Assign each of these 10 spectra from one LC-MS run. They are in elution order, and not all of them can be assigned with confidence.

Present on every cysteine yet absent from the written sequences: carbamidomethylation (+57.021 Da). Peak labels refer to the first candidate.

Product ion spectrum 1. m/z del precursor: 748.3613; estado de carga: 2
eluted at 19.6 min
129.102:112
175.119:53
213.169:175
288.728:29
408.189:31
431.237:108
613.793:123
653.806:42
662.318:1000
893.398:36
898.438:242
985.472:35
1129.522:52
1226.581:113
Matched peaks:
  662.318 y13^2+
  898.438 y8
  613.793 y12^2+
  1226.581 y12
  431.237 y3
  175.119 y1
  1129.522 y11
  653.806 y13-NH3^2+
  985.472 y9
Shortlist:
* ATPPGSSPGPTDQQR: 98%
Error: +1.2 ppm | Share of listed intensity explained: 82% | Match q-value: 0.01 | Order not fixed by the main ion series: A1-T2, G5-S6, P8-D12

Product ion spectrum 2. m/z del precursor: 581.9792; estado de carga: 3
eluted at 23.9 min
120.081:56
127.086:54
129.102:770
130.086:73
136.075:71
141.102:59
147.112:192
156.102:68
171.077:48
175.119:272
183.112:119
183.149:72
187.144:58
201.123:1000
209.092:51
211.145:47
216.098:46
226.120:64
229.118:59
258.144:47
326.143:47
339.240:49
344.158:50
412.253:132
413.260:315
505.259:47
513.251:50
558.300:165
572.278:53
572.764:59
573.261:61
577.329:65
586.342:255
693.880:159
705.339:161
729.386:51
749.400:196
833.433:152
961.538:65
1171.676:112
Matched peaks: none
Shortlist: no reliable match

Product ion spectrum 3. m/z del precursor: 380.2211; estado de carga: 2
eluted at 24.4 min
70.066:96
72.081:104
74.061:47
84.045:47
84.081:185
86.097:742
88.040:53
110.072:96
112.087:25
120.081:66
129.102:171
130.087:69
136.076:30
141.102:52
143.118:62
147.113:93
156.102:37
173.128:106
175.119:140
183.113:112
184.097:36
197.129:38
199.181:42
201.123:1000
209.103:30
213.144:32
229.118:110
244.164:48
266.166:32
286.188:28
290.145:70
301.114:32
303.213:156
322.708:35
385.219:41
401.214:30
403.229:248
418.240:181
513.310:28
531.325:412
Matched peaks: none
Shortlist: unknown

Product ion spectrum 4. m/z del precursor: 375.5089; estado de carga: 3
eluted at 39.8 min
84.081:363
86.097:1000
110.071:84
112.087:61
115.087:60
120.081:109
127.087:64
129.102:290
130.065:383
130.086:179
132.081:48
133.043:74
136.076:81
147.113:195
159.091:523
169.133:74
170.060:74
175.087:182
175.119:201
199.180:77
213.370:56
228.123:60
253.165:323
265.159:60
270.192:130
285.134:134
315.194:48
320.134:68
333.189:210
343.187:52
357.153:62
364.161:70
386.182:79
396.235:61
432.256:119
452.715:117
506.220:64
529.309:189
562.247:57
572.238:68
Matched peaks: none
Shortlist: no confident match

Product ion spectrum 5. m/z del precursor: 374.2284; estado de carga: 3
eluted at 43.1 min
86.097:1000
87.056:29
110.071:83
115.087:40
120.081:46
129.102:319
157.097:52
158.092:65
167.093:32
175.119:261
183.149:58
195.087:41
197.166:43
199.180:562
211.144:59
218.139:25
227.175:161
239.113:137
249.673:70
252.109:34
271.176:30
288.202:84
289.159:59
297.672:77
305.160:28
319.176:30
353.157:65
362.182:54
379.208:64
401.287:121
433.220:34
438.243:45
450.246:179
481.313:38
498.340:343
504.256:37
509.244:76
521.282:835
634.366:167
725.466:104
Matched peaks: none
Shortlist: unknown

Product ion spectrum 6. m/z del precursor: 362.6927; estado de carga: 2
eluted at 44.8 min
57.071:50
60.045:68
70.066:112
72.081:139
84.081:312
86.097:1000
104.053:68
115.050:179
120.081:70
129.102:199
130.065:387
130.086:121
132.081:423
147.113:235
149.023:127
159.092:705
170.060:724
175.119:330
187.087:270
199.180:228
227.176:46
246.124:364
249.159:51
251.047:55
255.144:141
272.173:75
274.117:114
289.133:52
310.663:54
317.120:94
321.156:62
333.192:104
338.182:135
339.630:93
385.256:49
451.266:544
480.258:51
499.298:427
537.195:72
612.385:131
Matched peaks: none
Shortlist: unidentified

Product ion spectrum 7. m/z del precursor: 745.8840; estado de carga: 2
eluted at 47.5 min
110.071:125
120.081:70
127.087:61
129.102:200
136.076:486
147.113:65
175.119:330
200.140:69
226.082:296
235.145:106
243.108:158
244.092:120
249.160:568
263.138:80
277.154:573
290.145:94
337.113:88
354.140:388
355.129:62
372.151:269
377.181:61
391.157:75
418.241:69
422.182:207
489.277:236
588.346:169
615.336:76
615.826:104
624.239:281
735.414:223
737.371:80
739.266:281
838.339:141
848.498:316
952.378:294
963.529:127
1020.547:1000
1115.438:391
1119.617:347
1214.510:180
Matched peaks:
  1020.547 y8
  354.140 b3-H2O
  175.119 y1
  226.082 b2-H2O
  372.151 b3
  244.092 b2
  615.826 y10-NH3^2+
  737.371 p-NH3^2+
  615.336 y10-H2O^2+
  355.129 b3-NH3
Shortlist:
* NEQVNCSRKLSR: 45%

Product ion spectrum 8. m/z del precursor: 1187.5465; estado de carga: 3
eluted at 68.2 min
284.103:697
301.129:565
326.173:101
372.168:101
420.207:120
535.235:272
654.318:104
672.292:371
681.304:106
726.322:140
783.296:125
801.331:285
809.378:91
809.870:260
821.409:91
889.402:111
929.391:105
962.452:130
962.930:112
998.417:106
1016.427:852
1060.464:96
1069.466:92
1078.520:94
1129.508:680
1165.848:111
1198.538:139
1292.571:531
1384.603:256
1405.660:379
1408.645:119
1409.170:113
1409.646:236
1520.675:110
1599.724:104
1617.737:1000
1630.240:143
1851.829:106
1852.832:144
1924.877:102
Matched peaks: none
Shortlist: unidentified

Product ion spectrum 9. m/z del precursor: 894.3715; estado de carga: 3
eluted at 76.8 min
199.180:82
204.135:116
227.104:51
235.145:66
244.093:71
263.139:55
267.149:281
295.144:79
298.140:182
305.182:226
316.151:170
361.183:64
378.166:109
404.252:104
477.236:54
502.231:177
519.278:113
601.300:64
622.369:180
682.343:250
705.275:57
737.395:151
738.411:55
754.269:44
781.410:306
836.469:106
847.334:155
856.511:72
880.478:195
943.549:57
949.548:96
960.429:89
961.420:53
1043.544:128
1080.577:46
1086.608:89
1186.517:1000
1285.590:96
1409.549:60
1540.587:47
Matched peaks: none
Shortlist: no confident match

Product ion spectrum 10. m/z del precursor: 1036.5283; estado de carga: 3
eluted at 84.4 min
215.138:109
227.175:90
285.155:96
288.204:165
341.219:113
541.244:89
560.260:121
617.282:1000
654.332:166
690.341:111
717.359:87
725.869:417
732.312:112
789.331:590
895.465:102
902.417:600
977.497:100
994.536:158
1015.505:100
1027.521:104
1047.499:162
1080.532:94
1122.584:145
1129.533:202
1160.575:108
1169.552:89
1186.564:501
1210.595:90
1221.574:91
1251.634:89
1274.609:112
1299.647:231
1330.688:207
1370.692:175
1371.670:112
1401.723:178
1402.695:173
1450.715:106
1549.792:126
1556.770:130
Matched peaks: none
Shortlist: not identified

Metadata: The sample was sourced from Dreissena polymorpha. The enzyme used for digestion was trypsin. Instrument used: Q Exactive.